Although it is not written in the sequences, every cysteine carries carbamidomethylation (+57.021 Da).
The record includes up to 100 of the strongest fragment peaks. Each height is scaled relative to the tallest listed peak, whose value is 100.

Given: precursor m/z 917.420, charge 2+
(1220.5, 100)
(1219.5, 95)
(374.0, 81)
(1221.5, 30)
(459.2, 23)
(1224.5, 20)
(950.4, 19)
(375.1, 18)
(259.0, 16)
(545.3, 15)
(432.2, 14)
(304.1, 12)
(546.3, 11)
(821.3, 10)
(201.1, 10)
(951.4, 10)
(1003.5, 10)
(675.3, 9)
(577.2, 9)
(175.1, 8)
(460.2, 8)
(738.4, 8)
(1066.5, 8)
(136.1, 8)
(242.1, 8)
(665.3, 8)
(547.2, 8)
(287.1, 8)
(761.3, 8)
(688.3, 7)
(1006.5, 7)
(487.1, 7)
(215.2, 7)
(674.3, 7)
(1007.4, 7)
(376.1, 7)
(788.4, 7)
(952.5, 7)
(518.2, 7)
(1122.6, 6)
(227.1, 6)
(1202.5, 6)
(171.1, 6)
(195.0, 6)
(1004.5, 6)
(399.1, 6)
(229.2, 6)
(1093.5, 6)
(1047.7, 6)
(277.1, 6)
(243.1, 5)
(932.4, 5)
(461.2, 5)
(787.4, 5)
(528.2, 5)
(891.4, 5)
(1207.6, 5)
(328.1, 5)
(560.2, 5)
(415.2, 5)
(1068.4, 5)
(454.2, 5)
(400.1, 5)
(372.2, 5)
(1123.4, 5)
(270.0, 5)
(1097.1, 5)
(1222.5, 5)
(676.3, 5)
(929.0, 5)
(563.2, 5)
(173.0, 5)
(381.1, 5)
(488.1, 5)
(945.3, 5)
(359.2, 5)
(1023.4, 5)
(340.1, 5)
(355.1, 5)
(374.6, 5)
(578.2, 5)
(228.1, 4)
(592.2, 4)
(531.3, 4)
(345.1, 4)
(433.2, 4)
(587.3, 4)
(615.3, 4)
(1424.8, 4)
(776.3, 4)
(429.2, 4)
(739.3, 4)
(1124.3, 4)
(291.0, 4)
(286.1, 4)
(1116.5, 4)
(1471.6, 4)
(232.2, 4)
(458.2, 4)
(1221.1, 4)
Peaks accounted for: 1219.5 is y11, 374.0 is b3, 459.2 is a4, 950.4 is y8, 259.0 is b2, 545.3 is y5, 432.2 is y4, 821.3 is y7, 951.4 is y8+i, 175.1 is y1, 242.1 is b2-NH3, 487.1 is b4, 215.2 is y2-NH3, 674.3 is y6, 788.4 is y14²⁺, 1122.6 is y10, 932.4 is y8-H2O, 528.2 is y5-NH3, 328.1 is y3-NH3, 415.2 is y4-NH3, 1123.4 is y10+i, 345.1 is y3, 433.2 is y4+i, 587.3 is a5, 615.3 is b5, 1471.6 is b13-H2O, 232.2 is y2
Peptide: (pyro)-QM(ox)DLQPGDEFEISLGR
Estimated probability: 0.99
Mods: cyclisation to pyroglutamate on the N-terminus and oxidation on M2; Chemical formula: C78H120N20O29S; Intensity explained: 40%; Protein's organism: Trichodesmium erythraeum; Residues the ladder does not order: Q1-M2, G7-D8

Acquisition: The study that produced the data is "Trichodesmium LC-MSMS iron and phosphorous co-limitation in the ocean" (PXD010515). The sample derives from Trichodesmium erythraeum IMS101. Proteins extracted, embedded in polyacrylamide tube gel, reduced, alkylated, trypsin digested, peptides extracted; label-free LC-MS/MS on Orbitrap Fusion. Conditions of this sample: strain: IMS101. Protease for the digest: trypsin. Acquired on Orbitrap Fusion. Expect fragment mass errors of up to 0.5 m/z.